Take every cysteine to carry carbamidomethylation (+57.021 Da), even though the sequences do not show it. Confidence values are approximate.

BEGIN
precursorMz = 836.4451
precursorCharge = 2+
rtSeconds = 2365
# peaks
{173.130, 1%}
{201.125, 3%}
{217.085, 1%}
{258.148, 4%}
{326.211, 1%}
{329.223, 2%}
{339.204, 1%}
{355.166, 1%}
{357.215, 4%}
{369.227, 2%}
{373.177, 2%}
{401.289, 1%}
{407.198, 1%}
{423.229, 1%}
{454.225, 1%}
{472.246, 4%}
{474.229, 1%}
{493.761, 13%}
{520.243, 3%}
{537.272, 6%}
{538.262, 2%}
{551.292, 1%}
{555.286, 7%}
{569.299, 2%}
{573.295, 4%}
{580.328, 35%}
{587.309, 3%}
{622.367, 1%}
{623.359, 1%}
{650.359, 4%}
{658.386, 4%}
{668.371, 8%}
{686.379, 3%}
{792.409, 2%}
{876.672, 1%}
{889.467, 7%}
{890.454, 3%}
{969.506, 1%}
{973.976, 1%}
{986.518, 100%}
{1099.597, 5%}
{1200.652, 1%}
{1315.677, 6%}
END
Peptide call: SLGVDTLPPPDPNPPR, very high
Formula: C74H118N20O24
Monoisotopic mass: 1670.8628 Da
Precursor mass error: +7.7 ppm
Explained intensity: 86%
Organism: Homo sapiens
Neutral mass: 1670.876 Da
Residues whose order the peaks leave open: S1-L2, P10-D11, P12-N13, P14-R16
Labelled peaks: 173.130 a2, 201.125 b2, 217.085 int(DT), 258.148 b3, 329.223 a4, 339.204 b4-H2O, 357.215 b4, 369.227 y3, 373.177 int(GVDT), 407.198 int(PPPD), 472.246 b5, 493.761 y9 2+, 555.286 b6-H2O, 573.295 b6, 580.328 y5, 658.386 a7, 668.371 b7-H2O, 686.379 b7, 792.409 y7, 889.467 y8, 986.518 y9, 1099.597 y10, 1200.652 y11, 1315.677 y12

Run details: In terms of species, the sample is from Homo sapiens. The method of fragmentation was HCD.